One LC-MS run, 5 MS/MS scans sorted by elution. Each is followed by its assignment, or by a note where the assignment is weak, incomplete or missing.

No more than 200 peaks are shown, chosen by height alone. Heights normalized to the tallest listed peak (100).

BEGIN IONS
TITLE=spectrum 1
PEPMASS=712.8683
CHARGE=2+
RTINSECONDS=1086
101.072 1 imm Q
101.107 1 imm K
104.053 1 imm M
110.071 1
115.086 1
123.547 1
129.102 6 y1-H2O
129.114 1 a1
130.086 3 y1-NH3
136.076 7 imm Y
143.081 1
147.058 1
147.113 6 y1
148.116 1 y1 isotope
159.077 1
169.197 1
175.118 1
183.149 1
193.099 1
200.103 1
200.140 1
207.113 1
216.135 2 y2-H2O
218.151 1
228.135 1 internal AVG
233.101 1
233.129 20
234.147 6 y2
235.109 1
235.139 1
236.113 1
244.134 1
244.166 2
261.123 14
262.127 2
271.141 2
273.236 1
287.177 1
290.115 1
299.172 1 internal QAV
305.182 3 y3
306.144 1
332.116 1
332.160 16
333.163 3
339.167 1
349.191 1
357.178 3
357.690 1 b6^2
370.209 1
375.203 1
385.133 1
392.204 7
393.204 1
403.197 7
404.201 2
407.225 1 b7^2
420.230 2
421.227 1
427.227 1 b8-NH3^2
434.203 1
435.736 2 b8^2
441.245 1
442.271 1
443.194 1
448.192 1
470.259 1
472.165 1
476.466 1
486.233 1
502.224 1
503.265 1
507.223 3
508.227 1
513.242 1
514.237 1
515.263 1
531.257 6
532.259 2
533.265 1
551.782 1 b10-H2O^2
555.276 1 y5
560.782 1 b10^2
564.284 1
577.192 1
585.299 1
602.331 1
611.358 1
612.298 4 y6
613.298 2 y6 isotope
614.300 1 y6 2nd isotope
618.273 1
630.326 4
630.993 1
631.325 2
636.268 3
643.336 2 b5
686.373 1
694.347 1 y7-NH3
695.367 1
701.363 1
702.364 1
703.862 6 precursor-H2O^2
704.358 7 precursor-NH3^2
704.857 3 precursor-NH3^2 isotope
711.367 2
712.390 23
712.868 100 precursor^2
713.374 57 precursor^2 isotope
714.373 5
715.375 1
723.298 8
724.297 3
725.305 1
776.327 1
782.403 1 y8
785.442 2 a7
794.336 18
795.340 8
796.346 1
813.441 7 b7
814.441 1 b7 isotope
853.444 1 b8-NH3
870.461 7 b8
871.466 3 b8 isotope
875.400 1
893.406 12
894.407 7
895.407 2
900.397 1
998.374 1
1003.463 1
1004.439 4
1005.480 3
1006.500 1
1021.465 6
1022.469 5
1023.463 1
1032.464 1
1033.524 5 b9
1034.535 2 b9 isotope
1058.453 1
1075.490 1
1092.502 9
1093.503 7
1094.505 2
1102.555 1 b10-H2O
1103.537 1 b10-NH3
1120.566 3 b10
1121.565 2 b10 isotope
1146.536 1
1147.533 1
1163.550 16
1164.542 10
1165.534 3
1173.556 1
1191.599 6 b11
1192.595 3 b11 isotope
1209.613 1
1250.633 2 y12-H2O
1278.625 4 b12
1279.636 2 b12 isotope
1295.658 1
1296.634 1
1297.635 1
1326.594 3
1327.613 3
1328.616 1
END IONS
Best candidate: RLNMQAVGYSASK, probability 0.99
Modifications: none | Observed mass: 1423.722 Da

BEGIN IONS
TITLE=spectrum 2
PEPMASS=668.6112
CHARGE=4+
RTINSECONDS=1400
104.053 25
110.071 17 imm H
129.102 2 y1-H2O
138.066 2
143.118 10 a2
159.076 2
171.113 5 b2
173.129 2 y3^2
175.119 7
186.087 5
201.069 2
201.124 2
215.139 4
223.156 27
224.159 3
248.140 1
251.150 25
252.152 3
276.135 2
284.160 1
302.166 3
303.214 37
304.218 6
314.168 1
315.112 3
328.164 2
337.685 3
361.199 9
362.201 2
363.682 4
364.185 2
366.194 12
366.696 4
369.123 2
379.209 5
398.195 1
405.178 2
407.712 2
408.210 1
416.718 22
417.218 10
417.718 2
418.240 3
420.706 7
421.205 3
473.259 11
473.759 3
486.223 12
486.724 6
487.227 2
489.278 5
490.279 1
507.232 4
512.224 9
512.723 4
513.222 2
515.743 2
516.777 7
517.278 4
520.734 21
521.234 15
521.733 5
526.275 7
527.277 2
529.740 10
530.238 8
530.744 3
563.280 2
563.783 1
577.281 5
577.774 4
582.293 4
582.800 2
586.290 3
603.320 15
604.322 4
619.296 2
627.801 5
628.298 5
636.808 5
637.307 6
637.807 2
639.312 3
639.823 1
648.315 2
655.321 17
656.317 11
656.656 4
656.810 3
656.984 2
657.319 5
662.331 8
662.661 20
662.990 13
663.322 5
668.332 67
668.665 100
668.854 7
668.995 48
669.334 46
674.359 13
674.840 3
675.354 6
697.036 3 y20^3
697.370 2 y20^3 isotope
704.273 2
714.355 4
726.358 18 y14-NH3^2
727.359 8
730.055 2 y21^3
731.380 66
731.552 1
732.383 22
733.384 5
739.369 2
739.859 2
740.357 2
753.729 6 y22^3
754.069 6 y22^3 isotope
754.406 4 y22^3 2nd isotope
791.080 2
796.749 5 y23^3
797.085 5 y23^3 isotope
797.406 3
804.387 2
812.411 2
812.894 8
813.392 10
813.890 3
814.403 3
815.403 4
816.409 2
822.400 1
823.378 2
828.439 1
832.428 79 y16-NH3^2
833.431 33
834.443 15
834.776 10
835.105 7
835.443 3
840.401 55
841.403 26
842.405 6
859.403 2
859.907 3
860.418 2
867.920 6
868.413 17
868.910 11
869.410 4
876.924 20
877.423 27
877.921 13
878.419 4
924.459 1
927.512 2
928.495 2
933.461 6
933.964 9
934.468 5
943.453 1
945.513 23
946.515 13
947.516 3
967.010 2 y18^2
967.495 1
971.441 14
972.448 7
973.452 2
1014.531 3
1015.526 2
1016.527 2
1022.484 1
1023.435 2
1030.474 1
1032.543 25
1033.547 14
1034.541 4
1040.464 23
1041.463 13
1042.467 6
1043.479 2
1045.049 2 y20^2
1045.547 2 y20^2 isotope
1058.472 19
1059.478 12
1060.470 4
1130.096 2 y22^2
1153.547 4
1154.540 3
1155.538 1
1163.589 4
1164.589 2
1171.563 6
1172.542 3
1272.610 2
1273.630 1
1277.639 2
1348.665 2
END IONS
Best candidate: AVLEAVGVHDVLSKSQGSSNPHNVVK, probability 0.60 / something else, probability 0.40
Observed mass: 2670.416 Da
Further peaks fit a co-eluting peptide: HIQFEANMSLTGANADKR (3+), giving y1 175.119, b2 251.150, y2 303.214, b3 379.209, y3 418.240, y4 489.278, b4 526.275, y5 603.320, b5 655.321, y6 674.359, y7 731.380, b7 840.401, y9 945.513, b8 971.441, y10 1032.543, b9 1058.472, y11 1163.589, b10 1171.563, b11 1272.610, y12 1277.639, y13 1348.665

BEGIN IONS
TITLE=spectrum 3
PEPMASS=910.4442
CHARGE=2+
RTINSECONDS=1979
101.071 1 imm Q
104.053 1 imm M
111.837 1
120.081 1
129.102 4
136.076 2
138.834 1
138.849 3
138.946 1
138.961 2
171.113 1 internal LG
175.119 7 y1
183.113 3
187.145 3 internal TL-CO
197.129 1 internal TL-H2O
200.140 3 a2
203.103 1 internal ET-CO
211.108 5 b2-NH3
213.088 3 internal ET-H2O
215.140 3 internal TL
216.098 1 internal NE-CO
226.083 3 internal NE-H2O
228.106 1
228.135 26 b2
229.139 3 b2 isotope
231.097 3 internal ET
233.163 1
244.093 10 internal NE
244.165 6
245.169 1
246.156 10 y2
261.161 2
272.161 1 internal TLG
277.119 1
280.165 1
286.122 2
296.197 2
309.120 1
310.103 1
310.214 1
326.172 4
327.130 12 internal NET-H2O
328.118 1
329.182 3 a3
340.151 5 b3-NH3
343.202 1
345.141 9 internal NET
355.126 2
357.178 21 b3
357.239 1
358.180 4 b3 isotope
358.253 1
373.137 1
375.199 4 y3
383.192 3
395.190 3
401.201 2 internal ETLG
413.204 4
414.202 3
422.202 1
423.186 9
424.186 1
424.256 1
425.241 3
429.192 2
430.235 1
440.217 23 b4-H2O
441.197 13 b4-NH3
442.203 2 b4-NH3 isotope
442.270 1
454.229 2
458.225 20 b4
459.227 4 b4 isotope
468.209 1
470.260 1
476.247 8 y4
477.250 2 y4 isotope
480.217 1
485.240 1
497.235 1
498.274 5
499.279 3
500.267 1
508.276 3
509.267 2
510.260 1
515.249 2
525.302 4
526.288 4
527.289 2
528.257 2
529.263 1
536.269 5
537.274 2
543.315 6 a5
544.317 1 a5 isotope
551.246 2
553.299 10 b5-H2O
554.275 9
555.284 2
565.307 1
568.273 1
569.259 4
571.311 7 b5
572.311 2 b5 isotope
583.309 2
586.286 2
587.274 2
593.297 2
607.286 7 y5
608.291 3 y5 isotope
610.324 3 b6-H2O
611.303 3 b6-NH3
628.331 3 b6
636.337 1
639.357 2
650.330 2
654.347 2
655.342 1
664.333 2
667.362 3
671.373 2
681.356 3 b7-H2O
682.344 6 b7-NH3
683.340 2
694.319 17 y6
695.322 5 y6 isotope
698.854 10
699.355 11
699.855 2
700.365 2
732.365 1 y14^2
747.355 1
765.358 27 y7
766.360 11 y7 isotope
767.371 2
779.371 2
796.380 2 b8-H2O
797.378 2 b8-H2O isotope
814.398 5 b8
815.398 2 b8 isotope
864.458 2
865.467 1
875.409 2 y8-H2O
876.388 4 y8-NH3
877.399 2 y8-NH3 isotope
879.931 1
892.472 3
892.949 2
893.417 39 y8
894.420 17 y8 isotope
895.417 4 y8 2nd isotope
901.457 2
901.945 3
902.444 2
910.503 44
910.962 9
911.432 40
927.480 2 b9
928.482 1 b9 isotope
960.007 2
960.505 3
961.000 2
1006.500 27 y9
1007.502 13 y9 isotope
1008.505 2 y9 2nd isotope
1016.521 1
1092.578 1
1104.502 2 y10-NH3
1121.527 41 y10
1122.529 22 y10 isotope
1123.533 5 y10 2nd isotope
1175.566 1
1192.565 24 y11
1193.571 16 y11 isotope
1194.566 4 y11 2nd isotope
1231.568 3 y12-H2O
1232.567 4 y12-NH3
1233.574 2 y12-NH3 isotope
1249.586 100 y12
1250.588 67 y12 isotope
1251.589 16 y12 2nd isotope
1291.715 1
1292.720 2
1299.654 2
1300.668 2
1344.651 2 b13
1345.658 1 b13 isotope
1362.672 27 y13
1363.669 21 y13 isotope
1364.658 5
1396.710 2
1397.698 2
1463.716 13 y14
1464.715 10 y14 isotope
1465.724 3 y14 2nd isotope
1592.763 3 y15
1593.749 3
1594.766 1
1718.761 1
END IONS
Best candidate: LNETLGADIQASMTEAR, probability 0.90
Modifications: none | Observed mass: 1818.874 Da

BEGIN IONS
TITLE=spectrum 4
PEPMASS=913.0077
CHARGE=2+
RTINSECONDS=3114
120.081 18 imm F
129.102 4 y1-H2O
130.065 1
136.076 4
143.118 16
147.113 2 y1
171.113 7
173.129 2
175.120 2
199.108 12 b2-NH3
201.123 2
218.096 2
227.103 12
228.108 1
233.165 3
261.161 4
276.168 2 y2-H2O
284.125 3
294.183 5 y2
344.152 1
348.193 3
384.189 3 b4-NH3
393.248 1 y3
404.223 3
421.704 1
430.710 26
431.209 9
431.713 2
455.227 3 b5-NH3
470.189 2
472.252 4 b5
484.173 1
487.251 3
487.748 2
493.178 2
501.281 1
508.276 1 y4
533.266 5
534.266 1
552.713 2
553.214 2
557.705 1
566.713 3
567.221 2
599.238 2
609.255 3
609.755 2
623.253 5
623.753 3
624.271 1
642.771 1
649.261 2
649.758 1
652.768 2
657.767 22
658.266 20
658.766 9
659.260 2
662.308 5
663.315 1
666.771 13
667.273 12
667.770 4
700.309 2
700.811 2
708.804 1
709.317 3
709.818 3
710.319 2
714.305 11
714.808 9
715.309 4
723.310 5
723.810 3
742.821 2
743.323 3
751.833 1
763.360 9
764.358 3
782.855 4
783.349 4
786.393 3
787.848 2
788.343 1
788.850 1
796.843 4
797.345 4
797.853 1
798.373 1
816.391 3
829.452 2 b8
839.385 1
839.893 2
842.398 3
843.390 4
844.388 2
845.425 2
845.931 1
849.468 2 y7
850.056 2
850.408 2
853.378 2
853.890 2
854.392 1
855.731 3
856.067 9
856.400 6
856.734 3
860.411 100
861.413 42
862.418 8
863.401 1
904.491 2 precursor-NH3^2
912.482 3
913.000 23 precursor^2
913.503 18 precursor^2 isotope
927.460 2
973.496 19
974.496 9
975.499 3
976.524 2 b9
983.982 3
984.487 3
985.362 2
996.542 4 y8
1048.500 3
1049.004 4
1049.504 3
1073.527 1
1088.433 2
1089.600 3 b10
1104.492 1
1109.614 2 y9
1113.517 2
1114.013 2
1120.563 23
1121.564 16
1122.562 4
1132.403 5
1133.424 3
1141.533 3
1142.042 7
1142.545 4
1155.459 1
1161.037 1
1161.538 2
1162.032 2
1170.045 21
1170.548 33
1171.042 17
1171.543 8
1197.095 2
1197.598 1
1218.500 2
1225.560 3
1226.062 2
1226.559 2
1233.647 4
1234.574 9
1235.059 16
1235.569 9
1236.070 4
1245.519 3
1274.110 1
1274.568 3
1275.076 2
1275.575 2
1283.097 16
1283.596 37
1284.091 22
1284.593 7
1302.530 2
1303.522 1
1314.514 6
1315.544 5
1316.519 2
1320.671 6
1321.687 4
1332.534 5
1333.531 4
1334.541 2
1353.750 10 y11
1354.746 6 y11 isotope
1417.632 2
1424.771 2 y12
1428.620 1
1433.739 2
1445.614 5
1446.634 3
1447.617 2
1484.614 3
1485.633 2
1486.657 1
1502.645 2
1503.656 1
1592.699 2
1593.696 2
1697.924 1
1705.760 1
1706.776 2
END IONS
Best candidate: KSANAPFIFLIDDVFK, probability 0.90
Modifications: none | Observed mass: 1824.001 Da

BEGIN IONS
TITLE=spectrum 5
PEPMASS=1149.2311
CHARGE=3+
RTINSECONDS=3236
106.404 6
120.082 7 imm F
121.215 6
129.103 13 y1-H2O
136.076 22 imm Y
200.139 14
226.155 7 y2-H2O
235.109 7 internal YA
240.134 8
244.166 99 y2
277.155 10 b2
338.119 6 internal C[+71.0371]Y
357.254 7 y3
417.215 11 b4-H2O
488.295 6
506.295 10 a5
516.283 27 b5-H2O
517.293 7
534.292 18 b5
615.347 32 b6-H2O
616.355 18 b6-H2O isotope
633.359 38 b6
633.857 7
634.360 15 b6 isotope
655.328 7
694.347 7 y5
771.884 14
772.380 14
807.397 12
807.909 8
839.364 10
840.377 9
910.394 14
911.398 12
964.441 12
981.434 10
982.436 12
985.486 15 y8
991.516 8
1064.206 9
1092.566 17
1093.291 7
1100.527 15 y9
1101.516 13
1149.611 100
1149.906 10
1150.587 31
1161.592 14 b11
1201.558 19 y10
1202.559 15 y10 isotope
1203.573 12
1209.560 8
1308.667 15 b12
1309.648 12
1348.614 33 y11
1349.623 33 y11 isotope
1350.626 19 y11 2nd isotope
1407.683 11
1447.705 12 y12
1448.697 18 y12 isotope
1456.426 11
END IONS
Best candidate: YLGTVVPTTDNFYAALNSAVFTDGSFC[+71.0371]YIPK, probability 0.90
Observed mass: 3444.671 Da

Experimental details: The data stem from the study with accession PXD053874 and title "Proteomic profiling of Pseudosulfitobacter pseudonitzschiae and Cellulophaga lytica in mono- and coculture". The study's record names Cellulophaga lytica and Pseudosulfitobacter pseudonitzschiae. Enzyme used for proteolysis: trypsin. The fragmentation method was HCD, and the measurements were made on Orbitrap Exploris 480.